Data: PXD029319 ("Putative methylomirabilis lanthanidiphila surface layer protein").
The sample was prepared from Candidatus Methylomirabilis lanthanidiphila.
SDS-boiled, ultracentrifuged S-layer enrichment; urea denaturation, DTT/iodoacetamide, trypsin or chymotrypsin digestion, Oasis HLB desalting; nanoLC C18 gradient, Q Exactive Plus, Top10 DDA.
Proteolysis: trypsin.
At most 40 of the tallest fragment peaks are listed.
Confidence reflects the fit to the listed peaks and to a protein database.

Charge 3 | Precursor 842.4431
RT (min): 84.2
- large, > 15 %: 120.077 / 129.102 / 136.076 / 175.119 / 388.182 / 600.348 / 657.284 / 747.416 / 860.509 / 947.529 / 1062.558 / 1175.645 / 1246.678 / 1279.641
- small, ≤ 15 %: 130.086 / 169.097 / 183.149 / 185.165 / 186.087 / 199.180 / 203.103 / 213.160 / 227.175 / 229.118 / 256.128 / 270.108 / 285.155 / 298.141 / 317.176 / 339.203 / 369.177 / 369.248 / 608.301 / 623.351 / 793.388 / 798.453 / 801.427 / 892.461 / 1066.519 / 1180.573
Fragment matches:
mz,ion
169.097,int PA
175.119,y1
186.087,int AN
203.103,b2
229.118,int ID
256.128,b3-H2O
270.108,int PGD
285.155,int ANV
339.203,int PLQ
388.182,b4
600.348,y6
608.301,int PGDPLQ
623.351,int PLQANV
657.284,b7
747.416,y7
860.509,y8
947.529,y9
1062.558,y10
1066.519,b11
1175.645,y11
1180.573,b12
1246.678,y12
1279.641,b13
Sequence: TTANPGDPLQANVAIDSLFPAASVR
Estimated confidence: 99%
Competing matches: none
Calculated mass: 2524.2922 Da
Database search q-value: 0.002
Taxon: Candidatus Methylomirabilis
Neutral mass: 2524.307 Da
Specificity: one end was not made by the enzyme
Order taken from the database: A3-N4, P5-D7, P8-A11, P20-V24